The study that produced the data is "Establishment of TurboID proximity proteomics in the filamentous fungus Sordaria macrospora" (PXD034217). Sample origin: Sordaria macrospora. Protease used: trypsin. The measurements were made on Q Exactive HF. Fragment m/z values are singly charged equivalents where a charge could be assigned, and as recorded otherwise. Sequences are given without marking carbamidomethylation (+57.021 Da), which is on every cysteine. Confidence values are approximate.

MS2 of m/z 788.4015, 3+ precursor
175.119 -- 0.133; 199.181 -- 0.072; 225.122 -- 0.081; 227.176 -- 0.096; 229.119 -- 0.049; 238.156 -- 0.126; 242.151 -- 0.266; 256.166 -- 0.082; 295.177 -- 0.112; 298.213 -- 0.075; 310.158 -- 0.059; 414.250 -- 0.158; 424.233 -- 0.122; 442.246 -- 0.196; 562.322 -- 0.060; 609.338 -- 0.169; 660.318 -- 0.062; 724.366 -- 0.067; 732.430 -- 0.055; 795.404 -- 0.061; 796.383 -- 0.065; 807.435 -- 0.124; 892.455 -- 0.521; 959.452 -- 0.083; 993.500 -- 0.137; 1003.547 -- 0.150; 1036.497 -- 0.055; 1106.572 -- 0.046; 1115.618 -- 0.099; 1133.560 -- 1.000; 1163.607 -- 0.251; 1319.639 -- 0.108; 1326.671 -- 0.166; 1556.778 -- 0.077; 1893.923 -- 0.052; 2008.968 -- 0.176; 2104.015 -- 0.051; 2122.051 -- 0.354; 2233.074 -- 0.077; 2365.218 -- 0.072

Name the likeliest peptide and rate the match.
IQIDELTSHYGLTPADYTAVR
Match confidence: confident, 99%

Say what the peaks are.
175.119 [y1]; 225.122 [b2-NH3]; 229.119 [int. ID]; 242.151 [b2]; 609.338 [y5]; 724.366 [y6]; 795.404 [y7]; 892.455 [y8]; 993.500 [y9]; 1036.497 [b19-H2O(2+)]; 1163.607 [y11]; 1326.671 [y12]; 1893.923 [y17]; 2008.968 [y18]; 2122.051 [y19]; 2233.074 [y20-NH3]

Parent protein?
4-amino-5-hydroxymethyl-2-methylpyrimidine phosphate synthase (SMACR_07852, A0A8S8ZRN8), residues 120 to 140.

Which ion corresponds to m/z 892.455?
The signal at m/z 892.455 corresponds to y8, namely the last 8 residues (PADYTAVR), charge 1+.

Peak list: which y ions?
y1, y5, y6, y7, y8, y9, y11, y12, y17, y18 and y19.

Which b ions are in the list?
b2.